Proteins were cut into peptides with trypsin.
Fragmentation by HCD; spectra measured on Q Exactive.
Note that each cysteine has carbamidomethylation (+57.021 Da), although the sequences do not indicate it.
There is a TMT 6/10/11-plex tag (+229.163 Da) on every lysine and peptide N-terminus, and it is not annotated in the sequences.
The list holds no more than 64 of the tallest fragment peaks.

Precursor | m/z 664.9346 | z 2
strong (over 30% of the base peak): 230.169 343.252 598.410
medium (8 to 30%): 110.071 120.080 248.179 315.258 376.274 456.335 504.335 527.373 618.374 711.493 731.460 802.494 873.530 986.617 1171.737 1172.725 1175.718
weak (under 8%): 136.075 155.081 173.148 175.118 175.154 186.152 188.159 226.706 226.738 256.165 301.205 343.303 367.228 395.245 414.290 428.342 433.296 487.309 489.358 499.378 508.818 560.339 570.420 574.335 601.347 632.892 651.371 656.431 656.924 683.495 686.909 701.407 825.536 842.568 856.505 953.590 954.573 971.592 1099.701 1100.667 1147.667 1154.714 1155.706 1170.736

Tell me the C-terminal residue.
Lysine (K)

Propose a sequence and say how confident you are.
LLAAINQK (0.99)

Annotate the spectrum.
230.17 is intact tag, 256.17 is int. LAA, 315.26 is a1, 343.25 is b1, 376.27 is y1, 428.34 is a2, 456.34 is b2, 487.31 is y2-17, 499.38 is a3, 504.34 is y2, 527.37 is b3, 570.42 is a4, 598.41 is b4, 601.35 is y3-17, 618.37 is y3, 683.50 is a5, 711.49 is b5, 731.46 is y4, 802.49 is y5, 825.54 is b6, 856.51 is y6-17, 873.53 is y6, 953.59 is b7, 986.62 is y7

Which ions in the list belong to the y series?
y1, y2, y3, y4, y5, y6 and y7.

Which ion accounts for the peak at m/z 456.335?
m/z 456.335 = b2; the first 2 residues (LL), charge 1+.

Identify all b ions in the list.
b1, b2, b3, b4, b5, b6 and b7.